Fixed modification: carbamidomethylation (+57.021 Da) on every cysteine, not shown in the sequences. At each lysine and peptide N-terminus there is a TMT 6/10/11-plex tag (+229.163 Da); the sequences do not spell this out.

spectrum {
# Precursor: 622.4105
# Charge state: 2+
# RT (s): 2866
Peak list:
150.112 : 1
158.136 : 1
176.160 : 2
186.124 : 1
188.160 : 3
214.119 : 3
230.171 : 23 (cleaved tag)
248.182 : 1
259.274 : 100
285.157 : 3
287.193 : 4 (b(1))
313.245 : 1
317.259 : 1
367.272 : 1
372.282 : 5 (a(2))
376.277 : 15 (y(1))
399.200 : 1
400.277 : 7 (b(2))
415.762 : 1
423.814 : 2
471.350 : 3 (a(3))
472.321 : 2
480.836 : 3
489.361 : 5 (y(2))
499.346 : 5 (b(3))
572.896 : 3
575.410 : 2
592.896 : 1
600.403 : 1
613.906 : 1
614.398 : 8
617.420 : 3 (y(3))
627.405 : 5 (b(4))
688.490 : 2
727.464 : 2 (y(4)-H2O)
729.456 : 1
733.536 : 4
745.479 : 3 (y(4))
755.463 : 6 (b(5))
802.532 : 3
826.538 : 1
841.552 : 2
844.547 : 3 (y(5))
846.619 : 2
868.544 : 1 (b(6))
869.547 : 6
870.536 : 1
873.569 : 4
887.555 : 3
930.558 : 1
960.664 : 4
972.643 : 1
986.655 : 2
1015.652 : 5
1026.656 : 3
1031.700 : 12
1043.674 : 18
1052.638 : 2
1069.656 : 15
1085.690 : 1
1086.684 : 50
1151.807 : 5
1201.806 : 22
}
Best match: GLVQQIK - 99%
Error: -0.1 ppm
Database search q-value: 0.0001
Protein's organism: Bacillus subtilis
Order not shown by the fragments: none

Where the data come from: Organism of origin: Bacillus subtilis PY79. Digestion protease: trypsin. The experiment used Orbitrap Fusion as its mass spectrometer.